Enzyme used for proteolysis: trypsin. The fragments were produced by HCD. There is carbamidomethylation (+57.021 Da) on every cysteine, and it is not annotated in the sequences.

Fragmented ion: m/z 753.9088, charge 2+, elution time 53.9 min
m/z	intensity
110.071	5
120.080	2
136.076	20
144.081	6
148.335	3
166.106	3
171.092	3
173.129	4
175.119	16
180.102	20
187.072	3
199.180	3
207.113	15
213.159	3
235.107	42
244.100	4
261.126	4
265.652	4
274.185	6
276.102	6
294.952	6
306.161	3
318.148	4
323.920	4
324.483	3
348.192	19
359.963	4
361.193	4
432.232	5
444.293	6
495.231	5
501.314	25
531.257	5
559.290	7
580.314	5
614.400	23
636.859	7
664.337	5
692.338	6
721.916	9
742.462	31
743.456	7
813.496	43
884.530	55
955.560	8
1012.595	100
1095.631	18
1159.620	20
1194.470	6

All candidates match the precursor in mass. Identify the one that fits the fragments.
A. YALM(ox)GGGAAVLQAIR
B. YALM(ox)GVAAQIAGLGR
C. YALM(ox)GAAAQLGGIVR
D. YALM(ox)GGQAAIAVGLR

C
Matched b and y ions stand at 9 for A, 9 for B, 16 for C and 10 for D.

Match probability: 99%
Identified fragments: 175.12 (y1), 274.19 (y2), 444.29 (y4), 501.31 (y5), 614.40 (y6), 742.46 (y7), 813.50 (y8), 884.53 (y9), 955.56 (y10), 1012.60 (y11), 1159.62 (y12), 580.31 (y12++), 636.86 (y13++), 235.11 (b2), 348.19 (b3), 495.23 (b4), 1095.63 (y12-CH4SO), 559.29 (b6-CH4SO), 207.11 (a2), 213.16 (int IV), 261.13 (int LM(ox)), 276.10 (int M(ox)GA), 318.15 (int LM(ox)G), 136.08 (imm Y)